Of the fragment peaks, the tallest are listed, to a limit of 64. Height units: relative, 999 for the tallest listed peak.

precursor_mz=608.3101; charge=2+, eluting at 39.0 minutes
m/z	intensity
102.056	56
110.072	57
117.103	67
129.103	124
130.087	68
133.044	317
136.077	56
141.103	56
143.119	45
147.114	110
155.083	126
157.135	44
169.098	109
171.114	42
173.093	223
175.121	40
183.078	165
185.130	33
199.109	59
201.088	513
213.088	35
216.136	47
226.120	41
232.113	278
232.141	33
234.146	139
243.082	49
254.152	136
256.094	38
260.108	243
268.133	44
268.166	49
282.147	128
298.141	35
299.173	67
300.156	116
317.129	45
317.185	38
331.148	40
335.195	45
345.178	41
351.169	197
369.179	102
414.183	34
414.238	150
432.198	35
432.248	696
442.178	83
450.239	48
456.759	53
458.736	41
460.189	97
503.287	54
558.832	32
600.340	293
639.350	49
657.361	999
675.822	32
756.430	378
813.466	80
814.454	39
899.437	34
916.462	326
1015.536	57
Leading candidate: EAVC[Carbamidomethyl]VGPAPTSK
Probability: 99%
Other candidates: none
Calculated monoisotopic mass: 1214.5965 Da
Share of listed intensity explained: 84%
Residues whose order the peaks leave open: E1-A2
Peak labels: 147.114 -> y(1) | 234.146 -> y(2) | 335.195 -> y(3) | 432.248 -> y(4) | 503.287 -> y(5) | 600.340 -> y(6) | 657.361 -> y(7) | 756.430 -> y(8) | 916.462 -> y(9) | 458.736 -> y(9)++ | 1015.536 -> y(10) | 201.088 -> b(2) | 300.156 -> b(3) | 460.189 -> b(4) | 129.103 -> y(1)-H2O | 130.087 -> y(1)-NH3 | 216.136 -> y(2)-H2O | 317.185 -> y(3)-H2O | 414.238 -> y(4)-H2O | 639.350 -> y(7)-H2O | 899.437 -> y(9)-NH3 | 183.078 -> b(2)-H2O | 282.147 -> b(3)-H2O | 442.178 -> b(4)-H2O | 102.056 -> a(1) | 173.093 -> a(2) | 141.103 -> internal PA-CO | 143.119 -> internal AV-CO | 155.083 -> internal GP | 169.098 -> internal PA | 171.114 -> internal AV | 199.109 -> internal PT | 226.120 -> internal GPA | 232.113 -> internal VC[Carbamidomethyl]-CO | 254.152 -> internal VGP | 260.108 -> internal VC[Carbamidomethyl] | 317.129 -> internal C[Carbamidomethyl]VG | 331.148 -> internal AVC[Carbamidomethyl] | 414.183 -> internal C[Carbamidomethyl]VGP | 133.044 -> Imm-C(cam)

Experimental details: Sample source (organism): Homo sapiens. Recorded for this sample: method: Q Exactive, LC-MS/MS. Fragmentation was done with HCD.